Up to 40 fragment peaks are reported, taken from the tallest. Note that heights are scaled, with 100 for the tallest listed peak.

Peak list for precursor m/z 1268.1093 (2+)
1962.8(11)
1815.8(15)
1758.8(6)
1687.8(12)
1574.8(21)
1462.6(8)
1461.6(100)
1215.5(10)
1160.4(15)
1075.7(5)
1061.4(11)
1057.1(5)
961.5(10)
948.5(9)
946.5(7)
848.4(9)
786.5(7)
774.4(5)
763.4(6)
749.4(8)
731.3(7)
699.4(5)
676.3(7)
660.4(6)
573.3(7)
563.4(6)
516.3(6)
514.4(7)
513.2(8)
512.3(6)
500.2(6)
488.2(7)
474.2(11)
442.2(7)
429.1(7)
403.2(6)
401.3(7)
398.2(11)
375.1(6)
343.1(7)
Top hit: VADGMVFGALLPC[+57.0215]EEC[+57.0215]SGQLVFK[+8.0142] 99%
Mods: carbamidomethylation on C13, carbamidomethylation on C16 and a heavy SILAC label on K23
Calculated monoisotopic mass: 2534.2099 Da
Precursor mass error: -2.3 ppm
Intensity explained: 64%
Cleavages seen: 14 of 22
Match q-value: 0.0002
Order not fixed by the main ion series: V1-G4, P12-E14, G18-Q19, V21-K23
Annotated peaks:
1962.8(11) y17
1815.8(15) y16
1758.8(6) y15
1687.8(12) y14
1574.8(21) y13
1462.6(8) y12 isotope
1461.6(100) y12
1215.5(10) n/a
1160.4(15) n/a
1075.7(5) y9
1061.4(11) n/a
1057.1(5) n/a
961.5(10) b10
948.5(9) n/a
946.5(7) y8
848.4(9) b9
786.5(7) y7
774.4(5) n/a
763.4(6) n/a
749.4(8) a8
731.3(7) y12 2+
699.4(5) y6
676.3(7) n/a
660.4(6) n/a
573.3(7) b6
563.4(6) n/a
516.3(6) n/a
514.4(7) y4
513.2(8) n/a
512.3(6) n/a
500.2(6) n/a
488.2(7) n/a
474.2(11) b5
442.2(7) n/a
429.1(7) n/a
403.2(6) n/a
401.3(7) y3
398.2(11) n/a
375.1(6) n/a
343.1(7) b4

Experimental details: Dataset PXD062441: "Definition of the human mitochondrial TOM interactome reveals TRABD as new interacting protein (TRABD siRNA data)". Sample origin: Homo sapiens. SILAC-labelled HEK293 Flp-In T-REx cells, siRNA knockdown for 72 h, equal lysate amounts mixed, urea lysis, reduction/alkylation, tryptic in-solution digestion; Vanquish Neo UHPLC coupled to Orbitrap Ascend Tribrid. Conditions of this sample: strain: HEK293 Flp-In T-REx; material: whole cell lysate; medium: SILAC DMEM high glucose with 10% dialyzed FBS; time: 72 h after siRNA transfection; silac mix: TRABD siRNA versus non-targeting siRNA. Proteolytic enzyme: trypsin. MS instrument: Orbitrap Ascend | fragmentation: HCD. Expect fragment mass errors of up to 0.5 m/z.